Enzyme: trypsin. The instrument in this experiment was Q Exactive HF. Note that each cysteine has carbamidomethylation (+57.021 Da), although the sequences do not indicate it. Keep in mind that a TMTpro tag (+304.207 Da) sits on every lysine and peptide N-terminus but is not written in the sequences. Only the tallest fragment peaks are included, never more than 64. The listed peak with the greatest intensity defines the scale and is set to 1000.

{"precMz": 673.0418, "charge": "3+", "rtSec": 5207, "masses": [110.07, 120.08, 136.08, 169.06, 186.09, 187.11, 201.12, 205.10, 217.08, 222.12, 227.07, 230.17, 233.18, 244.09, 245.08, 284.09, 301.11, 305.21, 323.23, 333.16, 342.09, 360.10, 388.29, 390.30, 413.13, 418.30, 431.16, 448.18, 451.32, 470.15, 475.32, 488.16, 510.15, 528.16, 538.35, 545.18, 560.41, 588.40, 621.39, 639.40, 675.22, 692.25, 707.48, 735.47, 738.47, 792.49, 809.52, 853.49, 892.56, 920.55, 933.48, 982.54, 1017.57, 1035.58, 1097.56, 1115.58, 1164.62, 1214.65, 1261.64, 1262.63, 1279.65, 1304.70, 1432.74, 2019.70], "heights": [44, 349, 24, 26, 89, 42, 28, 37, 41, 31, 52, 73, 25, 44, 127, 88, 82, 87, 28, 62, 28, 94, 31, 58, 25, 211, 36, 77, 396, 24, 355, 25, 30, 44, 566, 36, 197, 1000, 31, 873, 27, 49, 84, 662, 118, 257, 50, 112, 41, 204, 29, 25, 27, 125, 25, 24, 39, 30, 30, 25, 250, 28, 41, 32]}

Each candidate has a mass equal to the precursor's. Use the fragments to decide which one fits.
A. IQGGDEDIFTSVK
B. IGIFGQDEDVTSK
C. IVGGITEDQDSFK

(B)
The number of matched b and y ions is 4 for A, 16 for B and 2 for C.

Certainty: 0.99
Interpreted peaks: 120.08 Imm-F | 186.09 GQ internal | 201.12 VT internal | 205.10 FG internal | 217.08 DE-CO internal | 227.07 DE-H2O internal | 244.09 QD internal | 245.08 DE internal | 301.11 GQD internal | 305.21 tag ion | 333.16 FGQ internal | 342.09 DED-H2O internal | 360.10 DED internal | 390.30 a(1)+ | 418.30 b(1)+ | 448.18 FGQD internal | 451.32 y(1)+ | 475.32 b(2)+ | 488.16 QDED internal | 538.35 y(2)+ | 560.41 a(3)+ | 588.40 b(3)+ | 621.39 y(3)-H2O+ | 639.40 y(3)+ | 707.48 a(4)+ | 735.47 b(4)+ | 738.47 y(4)+ | 792.49 b(5)+ | 853.49 y(5)+ | 892.56 a(6)+ | 920.55 b(6)+ | 982.54 y(6)+ | 1017.57 b(7)-H2O+ | 1035.58 b(7)+ | 1097.56 y(7)+ | 1164.62 b(8)+ | 1261.64 b(9)-H2O+ | 1262.63 b(9)-NH3+ | 1279.65 b(9)+